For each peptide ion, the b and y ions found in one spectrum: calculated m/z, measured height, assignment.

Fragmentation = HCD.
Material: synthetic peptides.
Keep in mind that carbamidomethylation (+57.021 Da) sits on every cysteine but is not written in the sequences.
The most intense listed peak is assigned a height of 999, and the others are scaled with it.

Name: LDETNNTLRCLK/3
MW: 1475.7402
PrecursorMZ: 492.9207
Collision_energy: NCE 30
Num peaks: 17
147.113 101 y1
229.118 137 b2
260.197 51 y2
395.734 6 y6(2+)
420.228 30 y3
452.755 23 y7(2+)
509.777 93 y8(2+)
560.301 261 y9(2+)
576.329 40 y4
624.822 482 y10(2+)
682.335 999 y11(2+)
689.413 37 y5
790.460 48 y6
904.503 51 y7
1018.546 63 y8
1119.594 20 y9
1217.558 23 b10

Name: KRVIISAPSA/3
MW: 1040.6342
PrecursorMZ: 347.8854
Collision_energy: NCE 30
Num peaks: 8
177.087 400 y2
274.140 230 y3
349.240 190 b6(2+)
384.758 571 b7(2+)
497.356 511 b4
610.440 355 b5
697.472 413 b6
768.509 999 b7

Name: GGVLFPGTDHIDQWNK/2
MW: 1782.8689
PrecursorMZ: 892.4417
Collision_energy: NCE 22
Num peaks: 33
147.113 31 y1
214.119 218 b3
261.156 111 y2
327.203 423 b4
447.235 33 y3
474.271 580 b5
571.324 43 b6
575.294 114 y4
607.283 11 y10(2+)
628.345 16 b7
655.810 683 y11(2+)
690.321 74 y5
729.344 387 y12(2+)
762.367 17 b14(2+)
785.886 153 y13(2+)
803.405 29 y6
819.389 28 b15(2+)
835.420 24 y14(2+)
844.420 20 b9
863.931 8 y15(2+)
940.464 73 y7
981.479 14 b10
1055.490 38 y8
1094.563 33 b11
1156.538 14 y9
1209.590 67 b12
1213.560 50 y10
1310.612 999 y11
1337.648 29 b13
1457.681 114 y12
1523.728 30 b14
1570.765 14 y13
1637.771 12 b15

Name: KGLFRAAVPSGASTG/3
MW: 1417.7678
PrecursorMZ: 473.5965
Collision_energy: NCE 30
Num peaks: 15
177.087 657 y2
186.124 24 b2
264.119 65 y3
299.208 22 b3
372.729 38 b7(2+)
422.264 329 b8(2+)
470.790 119 b9(2+)
514.306 224 b10(2+)
542.817 974 b11(2+)
578.335 999 b12(2+)
621.851 381 b13(2+)
744.452 56 b7
843.520 515 b8
1084.626 90 b11
1155.663 19 b12

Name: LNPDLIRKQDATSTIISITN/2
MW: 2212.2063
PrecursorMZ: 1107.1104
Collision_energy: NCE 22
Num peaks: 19
234.108 66 y2
434.225 38 y4
547.309 122 y5
666.382 47 b6
822.483 66 b7
833.960 219 b15(2+)
887.507 189 y16(2+)
890.502 803 b16(2+)
934.018 394 b17(2+)
950.578 57 b8
990.560 917 b18(2+)
993.547 385 y18(2+)
1020.557 95 y10
1041.084 999 b19(2+)
1050.568 43 y19(2+)
1193.664 201 b10
1264.701 59 b11
1365.749 55 b12
1666.912 66 b15

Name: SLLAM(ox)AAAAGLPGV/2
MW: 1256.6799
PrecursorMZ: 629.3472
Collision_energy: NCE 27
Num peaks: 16
118.086 13 y1
175.108 12 y2
201.123 14 b2
272.160 999 y3
314.207 17 b3
385.245 29 y4
442.266 9 y5
513.303 24 y6
584.340 17 y7
603.317 14 b6
655.377 11 y8
674.354 31 b7
745.391 37 b8
816.428 35 b9
873.450 133 y10
986.534 70 b11

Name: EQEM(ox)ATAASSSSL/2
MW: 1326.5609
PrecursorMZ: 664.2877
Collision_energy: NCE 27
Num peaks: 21
132.102 204 y1
219.134 999 y2
258.108 111 b2
306.166 264 y3
387.151 46 b3
393.198 131 y4
480.230 251 y5
534.186 71 b4
551.267 174 y6
605.224 105 b5
622.304 125 y7
706.271 159 b6
723.352 50 y8
777.308 272 b7
794.389 20 y9
848.345 339 b8
935.378 125 b9
941.424 12 y10
1022.410 40 b10
1070.467 10 y11
1109.442 22 b11

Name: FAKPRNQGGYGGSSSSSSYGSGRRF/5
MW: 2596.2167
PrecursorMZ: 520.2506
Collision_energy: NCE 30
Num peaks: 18
166.086 113 y1
219.113 51 b2
340.185 40 y6(2+)
368.512 18 y10(3+)
392.868 17 b11(3+)
421.717 101 y7(2+)
440.886 23 b13(3+)
465.233 234 y8(2+)
508.749 581 y9(2+)
552.265 999 y10(2+)
560.288 134 b10(2+)
588.799 199 b11(2+)
595.781 766 y11(2+)
617.310 310 b12(2+)
639.297 336 y12(2+)
640.294 55 b19(3+)
660.826 150 b13(2+)
682.813 49 y13(2+)

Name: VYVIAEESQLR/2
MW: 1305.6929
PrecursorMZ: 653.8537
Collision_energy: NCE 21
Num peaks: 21
175.119 71 y1
263.139 877 b2
288.203 96 y2
362.207 759 b3
416.262 75 y3
473.254 52 y8(2+)
475.292 240 b4
503.294 180 y4
522.788 271 y9(2+)
546.329 190 b5
604.320 69 y10(2+)
632.336 229 y5
675.371 101 b6
761.379 495 y6
804.414 73 b7
832.416 999 y7
891.446 13 b8
945.500 893 y8
1019.504 47 b9
1044.568 597 y9
1132.589 58 b10

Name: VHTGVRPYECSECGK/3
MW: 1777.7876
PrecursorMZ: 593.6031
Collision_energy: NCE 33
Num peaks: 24
147.113 61 y1
204.134 118 y2
237.135 513 b2
338.182 46 b3
364.165 160 y3
370.639 3 y6(2+)
493.208 19 y4
494.272 4 b5
520.270 3 b9(2+)
565.218 10 y9(2+)
580.240 32 y5
600.285 6 b10(2+)
643.269 20 y10(2+)
692.803 22 y11(2+)
708.322 16 b12(2+)
721.314 266 y12(2+)
740.270 41 y6
771.837 999 y13(2+)
816.848 7 b14(2+)
840.367 38 y14(2+)
869.313 22 y7
1039.532 6 b9
1129.429 56 y9
1285.530 4 y10